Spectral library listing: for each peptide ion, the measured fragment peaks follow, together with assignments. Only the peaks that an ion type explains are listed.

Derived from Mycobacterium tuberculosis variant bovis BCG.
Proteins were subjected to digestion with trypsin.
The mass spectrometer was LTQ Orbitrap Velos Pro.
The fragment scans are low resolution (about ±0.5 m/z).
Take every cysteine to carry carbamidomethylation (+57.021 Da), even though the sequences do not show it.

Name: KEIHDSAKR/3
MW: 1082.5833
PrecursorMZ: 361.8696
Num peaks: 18
175.1 11 y1
231.2 40 y4^2
241.2 8 b2-NH3
288.6 12 y5^2
312.3 13 b5^2
374.2 10 y3
375.3 1 y3 isotope
413.9 39 y7^2
461.3 21 y4
462.4 4 y4 isotope
478.5 100 y8^2
508.4 5 b4
576.4 14 y5
577.3 4 y5 isotope
606.3 12 b5-NH3
607.3 4 b5-NH3 isotope
623.4 7 b5
624.3 3 b5 isotope
Posterior probability: 0.99